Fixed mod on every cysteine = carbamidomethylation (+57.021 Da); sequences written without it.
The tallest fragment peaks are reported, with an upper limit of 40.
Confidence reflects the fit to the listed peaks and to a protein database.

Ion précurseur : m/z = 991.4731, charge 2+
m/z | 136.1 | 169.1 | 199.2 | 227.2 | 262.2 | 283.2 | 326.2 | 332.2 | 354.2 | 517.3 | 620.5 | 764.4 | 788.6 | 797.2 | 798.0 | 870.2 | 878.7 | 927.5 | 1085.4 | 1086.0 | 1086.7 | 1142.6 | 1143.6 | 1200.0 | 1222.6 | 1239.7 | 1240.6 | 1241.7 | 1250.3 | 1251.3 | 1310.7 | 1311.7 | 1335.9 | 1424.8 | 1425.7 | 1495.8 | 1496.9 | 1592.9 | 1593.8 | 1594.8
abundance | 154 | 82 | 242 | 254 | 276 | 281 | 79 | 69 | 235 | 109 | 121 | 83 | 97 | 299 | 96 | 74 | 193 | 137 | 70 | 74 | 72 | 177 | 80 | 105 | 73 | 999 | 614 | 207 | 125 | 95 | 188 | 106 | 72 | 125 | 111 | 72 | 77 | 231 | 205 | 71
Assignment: LIYPANAPSQYNSWDSR
ID confidence: firm
Formula: C89H128N24O28 | Calculated mass: 1980.9330 Da | Error: -0.7 ppm | Matched intensity: 71% | Cleavages seen: 10 of 16 | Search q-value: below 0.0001 | Organism: Toxoplasma gondii | Observed mass: 1980.932 Da
Fragment ions: [(262.2, "y2"), (764.4, "y6"), (927.5, "y7"), (1142.6, "y9"), (1239.7, "y10"), (620.5, "y10++"), (1310.7, "y11"), (1424.8, "y12"), (1495.8, "y13"), (1592.9, "y14"), (797.2, "y14++"), (878.7, "y15++"), (227.2, "b2"), (1222.6, "y10-NH3"), (199.2, "a2"), (136.1, "imm. Y"), (1143.6, "y9 M+1"), (1240.6, "y10 M+1"), (1311.7, "y11 M+1"), (1425.7, "y12 M+1"), (1496.9, "y13 M+1"), (1593.8, "y14 M+1")]

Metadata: Organism(s): Toxoplasma gondii. Digestion was done with trypsin. Data acquired on Orbitrap Eclipse. MS2 resolution: low (0.5 m/z tolerance).